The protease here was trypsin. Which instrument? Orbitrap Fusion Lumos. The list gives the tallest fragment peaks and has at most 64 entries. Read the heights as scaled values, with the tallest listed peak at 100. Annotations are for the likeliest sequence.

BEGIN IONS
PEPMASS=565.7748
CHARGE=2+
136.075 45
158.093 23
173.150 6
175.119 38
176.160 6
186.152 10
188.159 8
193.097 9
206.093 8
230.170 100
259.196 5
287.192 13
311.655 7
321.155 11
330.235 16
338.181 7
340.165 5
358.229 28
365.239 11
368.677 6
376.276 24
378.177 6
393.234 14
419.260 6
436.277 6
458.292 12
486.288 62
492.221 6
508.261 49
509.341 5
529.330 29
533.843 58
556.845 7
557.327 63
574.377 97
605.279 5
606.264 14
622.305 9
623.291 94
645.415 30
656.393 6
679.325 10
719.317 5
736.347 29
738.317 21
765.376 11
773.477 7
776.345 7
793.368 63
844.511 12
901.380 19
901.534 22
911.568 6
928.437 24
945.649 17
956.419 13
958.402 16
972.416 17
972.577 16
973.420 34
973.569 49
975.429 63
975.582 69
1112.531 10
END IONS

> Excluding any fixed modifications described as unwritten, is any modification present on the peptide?
Yes, modified as follows: a TMT 6/10/11-plex tag on the N-terminus.

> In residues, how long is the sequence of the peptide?
8 amino acid residues.

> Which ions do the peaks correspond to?
imm(Y) = 136.08, y1-NH3 = 158.09, y1 = 175.12, whole tag = 230.17, y2-NH3 = 321.16, y2 = 338.18, a1 = 365.24, y3-NH3 = 378.18, b1 = 393.23, y5-NH3 = 492.22, b2 = 508.26, b3-NH3 = 605.28, y6-NH3 = 606.26, b3 = 622.31, y6 = 623.29, b4 = 679.33, b5-NH3 = 719.32, b5 = 736.35, y7 = 738.32, a6 = 765.38, b6-NH3 = 776.35, b6 = 793.37

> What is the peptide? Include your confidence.
  [TMT6plex]-YDNGGGYR (high, 99%)

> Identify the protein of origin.
ATP-dependent RNA helicase A (DHX9, A0A8C0M1F0), residues 1168 to 1175; the same sequence is also encoded elsewhere (other genes: 1).

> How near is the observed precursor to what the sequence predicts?
Using the theoretical m/z of 565.7750, one obtains an error of -0.4 ppm.